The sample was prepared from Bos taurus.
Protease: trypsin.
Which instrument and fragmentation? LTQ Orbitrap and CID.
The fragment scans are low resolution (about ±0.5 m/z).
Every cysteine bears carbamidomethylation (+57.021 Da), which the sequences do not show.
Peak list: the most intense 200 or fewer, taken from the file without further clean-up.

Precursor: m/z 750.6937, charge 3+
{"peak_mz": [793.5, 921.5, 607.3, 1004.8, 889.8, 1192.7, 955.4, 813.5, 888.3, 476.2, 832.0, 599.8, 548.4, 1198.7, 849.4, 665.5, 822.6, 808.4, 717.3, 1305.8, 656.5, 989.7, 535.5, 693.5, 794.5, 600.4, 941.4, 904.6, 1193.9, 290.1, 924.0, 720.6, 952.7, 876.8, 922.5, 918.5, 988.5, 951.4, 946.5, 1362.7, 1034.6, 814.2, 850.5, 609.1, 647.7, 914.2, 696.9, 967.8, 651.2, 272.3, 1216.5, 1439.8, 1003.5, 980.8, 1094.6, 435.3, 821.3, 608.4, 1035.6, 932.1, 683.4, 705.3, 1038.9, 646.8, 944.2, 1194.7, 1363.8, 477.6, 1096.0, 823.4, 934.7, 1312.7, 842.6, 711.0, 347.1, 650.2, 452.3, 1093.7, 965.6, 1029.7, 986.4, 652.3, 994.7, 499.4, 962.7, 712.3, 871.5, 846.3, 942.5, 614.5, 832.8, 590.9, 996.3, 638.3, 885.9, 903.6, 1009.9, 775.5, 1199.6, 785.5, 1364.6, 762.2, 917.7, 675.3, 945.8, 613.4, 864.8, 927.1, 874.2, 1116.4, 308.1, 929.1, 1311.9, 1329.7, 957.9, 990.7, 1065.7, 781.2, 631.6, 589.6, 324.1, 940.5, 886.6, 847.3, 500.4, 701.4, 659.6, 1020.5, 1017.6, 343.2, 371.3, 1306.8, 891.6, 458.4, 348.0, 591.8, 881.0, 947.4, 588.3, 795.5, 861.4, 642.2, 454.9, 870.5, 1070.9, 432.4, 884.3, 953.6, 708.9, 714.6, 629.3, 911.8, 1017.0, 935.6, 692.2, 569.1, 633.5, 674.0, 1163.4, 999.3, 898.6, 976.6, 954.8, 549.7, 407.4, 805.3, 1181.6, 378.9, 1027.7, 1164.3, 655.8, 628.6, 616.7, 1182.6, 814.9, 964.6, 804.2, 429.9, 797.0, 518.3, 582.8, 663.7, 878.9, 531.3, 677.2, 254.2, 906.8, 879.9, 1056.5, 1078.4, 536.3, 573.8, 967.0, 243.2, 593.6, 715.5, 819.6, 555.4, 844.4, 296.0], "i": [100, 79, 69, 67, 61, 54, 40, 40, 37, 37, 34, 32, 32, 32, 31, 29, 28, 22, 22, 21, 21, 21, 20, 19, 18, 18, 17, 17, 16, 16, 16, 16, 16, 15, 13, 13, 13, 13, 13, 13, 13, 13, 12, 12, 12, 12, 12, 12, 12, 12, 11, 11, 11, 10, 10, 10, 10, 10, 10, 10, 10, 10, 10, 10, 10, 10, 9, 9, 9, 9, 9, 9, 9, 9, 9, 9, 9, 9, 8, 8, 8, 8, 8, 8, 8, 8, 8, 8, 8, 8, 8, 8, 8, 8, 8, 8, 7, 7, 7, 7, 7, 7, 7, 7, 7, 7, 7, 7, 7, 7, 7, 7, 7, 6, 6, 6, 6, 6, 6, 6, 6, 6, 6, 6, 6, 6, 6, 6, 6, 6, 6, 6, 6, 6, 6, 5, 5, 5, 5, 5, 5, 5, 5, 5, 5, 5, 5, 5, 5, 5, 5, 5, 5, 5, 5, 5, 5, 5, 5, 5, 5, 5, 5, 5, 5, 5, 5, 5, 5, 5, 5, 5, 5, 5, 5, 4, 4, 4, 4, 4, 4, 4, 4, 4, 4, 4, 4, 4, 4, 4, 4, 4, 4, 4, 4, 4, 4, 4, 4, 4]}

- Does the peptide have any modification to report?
  None.

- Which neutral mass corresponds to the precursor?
  M = (m/z − 1.00728) × 3 = 2249.059 Da.

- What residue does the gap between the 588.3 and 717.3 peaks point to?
  A gap of 129.0 fits glutamate (E), residue mass 129.0.

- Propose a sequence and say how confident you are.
  1) ELVMDEKNQEIQWMETAR: confident

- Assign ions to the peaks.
  793.5 -> y6, 921.5 -> y7, 607.3 -> y5, 1004.8 -> y16++, 889.8 -> y14++, 955.4 -> y15++, 813.5 -> b13-H2O++, 888.3 -> b14++, 476.2 -> y4, 832.0 -> y13++, 599.8 -> b10-H2O++, 665.5 -> b11++, 822.6 -> b13++, 717.3 -> b6, 656.5 -> b11-H2O++, 794.5 -> y6 13C, 941.4 -> b8-H2O, 720.6 -> b12-H2O++, 952.7 -> b15++, 922.5 -> y7 13C, 1034.6 -> y8, 609.1 -> b10++, 1216.5 -> b10, 608.4 -> y5 13C, 1035.6 -> y8 13C, 646.8 -> y10++, 347.1 -> y3, 1329.7 -> b11, 588.3 -> b5, 243.2 -> b2

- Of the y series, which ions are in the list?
  y3, y4, y5, y6, y7, y8, y10, y13, y14, y15 and y16.

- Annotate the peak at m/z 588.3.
  At m/z 588.3: b5, corresponding to the first 5 residues (ELVMD), charge 1+.